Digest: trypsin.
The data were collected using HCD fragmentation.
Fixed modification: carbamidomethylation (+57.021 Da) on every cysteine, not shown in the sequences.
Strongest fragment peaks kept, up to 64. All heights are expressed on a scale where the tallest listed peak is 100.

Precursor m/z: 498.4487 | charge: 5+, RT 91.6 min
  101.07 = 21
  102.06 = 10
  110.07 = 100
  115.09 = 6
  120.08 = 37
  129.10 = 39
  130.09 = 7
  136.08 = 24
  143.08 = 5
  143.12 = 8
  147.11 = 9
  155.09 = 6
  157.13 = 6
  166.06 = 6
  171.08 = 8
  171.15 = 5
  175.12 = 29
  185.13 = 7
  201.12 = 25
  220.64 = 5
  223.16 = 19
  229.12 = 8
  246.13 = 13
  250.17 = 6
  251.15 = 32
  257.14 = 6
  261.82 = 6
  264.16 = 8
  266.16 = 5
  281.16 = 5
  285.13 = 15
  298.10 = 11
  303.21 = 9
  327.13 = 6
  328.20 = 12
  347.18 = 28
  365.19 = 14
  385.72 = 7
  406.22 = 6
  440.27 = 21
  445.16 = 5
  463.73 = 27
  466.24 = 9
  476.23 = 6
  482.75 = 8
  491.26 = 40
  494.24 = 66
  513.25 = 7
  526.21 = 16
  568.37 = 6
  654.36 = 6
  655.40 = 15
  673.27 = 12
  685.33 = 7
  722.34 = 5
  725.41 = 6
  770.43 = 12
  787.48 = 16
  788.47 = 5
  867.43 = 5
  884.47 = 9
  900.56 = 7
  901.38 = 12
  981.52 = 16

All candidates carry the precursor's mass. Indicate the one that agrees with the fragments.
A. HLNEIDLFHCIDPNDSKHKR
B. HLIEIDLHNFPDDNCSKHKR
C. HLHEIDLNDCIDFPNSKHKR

Answer: A
The b and y ion matches total 17 for A, 8 for B and 8 for C.

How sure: 99%
Assignments: 175.12 = y1 +R | 303.21 = y2 +K | 440.27 = y3 +H | 220.64 = y3^2 | 568.37 = y4 +K | 655.40 = y5 +S | 328.20 = y5^2 | 770.43 = y6 +D | 385.72 = y6^2 | 884.47 = y7 +N | 981.52 = y8 +P | 491.26 = y8^2 | 685.33 = y11^2 +CID | 251.15 = b2 +HL | 365.19 = b3 +N | 494.24 = b4 +E | 722.34 = b6 +ID | 867.43 = y7-NH3 | 347.18 = b3-H2O | 476.23 = b4-H2O | 482.75 = b8-H2O^2 | 223.16 = a2 | 466.24 = a4 | 201.12 = int. ID-CO | 229.12 = int. ID | 257.14 = int. FH-CO | 266.16 = int. KH | 285.13 = int. FH | 298.10 = int. HC | 327.13 = int. DPN | 445.16 = int. FHC | 513.25 = int. DLFH | 526.21 = int. HCID | 102.06 = imm(E) | 110.07 = imm(H) | 120.08 = imm(F)